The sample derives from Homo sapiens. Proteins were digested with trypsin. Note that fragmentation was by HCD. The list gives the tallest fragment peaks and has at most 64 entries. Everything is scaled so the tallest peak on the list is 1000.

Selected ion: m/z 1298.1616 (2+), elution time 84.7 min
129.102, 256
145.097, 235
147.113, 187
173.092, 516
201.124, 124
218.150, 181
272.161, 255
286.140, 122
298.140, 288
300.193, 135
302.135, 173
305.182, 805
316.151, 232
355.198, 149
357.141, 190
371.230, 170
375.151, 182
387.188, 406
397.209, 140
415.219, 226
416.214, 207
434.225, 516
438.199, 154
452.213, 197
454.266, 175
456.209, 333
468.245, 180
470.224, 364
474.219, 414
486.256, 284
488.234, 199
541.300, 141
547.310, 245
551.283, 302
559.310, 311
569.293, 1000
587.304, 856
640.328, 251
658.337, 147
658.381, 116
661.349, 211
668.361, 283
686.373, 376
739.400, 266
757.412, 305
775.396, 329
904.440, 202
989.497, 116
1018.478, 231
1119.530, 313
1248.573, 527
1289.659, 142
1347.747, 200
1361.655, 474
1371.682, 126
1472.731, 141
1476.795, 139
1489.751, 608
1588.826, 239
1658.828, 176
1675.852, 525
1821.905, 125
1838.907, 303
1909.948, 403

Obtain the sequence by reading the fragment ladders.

The precursor ion (m/z 1298.1616, charge 2+) has a neutral mass of 2594.309 Da.

The y series is read from the C-terminus and starts from water plus a proton (19.018):
y1 147.113: +128.095 = K
y2 218.150: +71.037 = A
y3 305.182: +87.032 = S
y4 434.225: +129.043 = E
y5 547.310: +113.085 = L/I
y6 661.349: +114.039 = N
y7 775.396: +114.047 = N
y8 904.440: +129.044 = E
y9 1018.478: +114.038 = N
y10 1119.530: +101.052 = T
y11 1248.573: +129.043 = E
y12 1361.655: +113.082 = L/I
y13 1489.751: +128.096 = K
y14 1588.826: +99.075 = V
y15 1675.852: +87.026 = S
y16 1838.907: +163.055 = Y
y17 1909.948: +71.041 = A
Gap from the last y ion to MH+: 685.37 = a gap that this step does not resolve

Series: b; read from: N-terminus; start: a proton (1.007):
b2 173.092: +172.085 = a gap consistent with A + T
b3 272.161: +99.069 = V
b4 387.188: +115.027 = D
b5 474.219: +87.031 = S
b6 587.304: +113.085 = L/I
b7 686.373: +99.069 = V
b8 757.412: +71.039 = A
b ion 1347.747: +590.335 = a gap that this step does not resolve
b ion 1476.795: +129.048 = E

Reading, N- to C-terminus: {172.085}VDSLVAYSVKLETNENNLESAK (unresolved stretches are given as masses). Read L as L or I.

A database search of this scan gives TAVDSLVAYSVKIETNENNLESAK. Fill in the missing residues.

TA accounts for the 172.085 gap (calc. 172.085).
Total: 2594.308 Da calculated, 2594.309 Da from the precursor.

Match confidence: confident, 99%
Peak identities:
ion	m/z
y1-H2O	129.102
a2	145.097
y1	147.113
b2	173.092
y2-NH3	201.124
y2	218.150
b3	272.161
int. AVD	286.140
int. DSL-H2O	298.140
int. SLV	300.193
int. VDS	302.135
y3	305.182
int. DSL	316.151
int. KIE	371.230
b4	387.188
int. VDSL	415.219
y4-H2O	416.214
y4	434.225
b5-H2O	456.209
b5	474.219
y5	547.310
a6	559.310
b6-H2O	569.293
b6	587.304
a7	658.381
y6	661.349
b7-H2O	668.361
b7	686.373
b8-H2O	739.400
b8	757.412
y7	775.396
y8	904.440
b10-H2O	989.497
y9	1018.478
y10	1119.530
y11	1248.573
precursor-NH3++	1289.659
b13	1347.747
y12	1361.655
y13-NH3	1472.731
b14	1476.795
y13	1489.751
y14	1588.826
y15-NH3	1658.828
y15	1675.852
y16	1838.907
y17	1909.948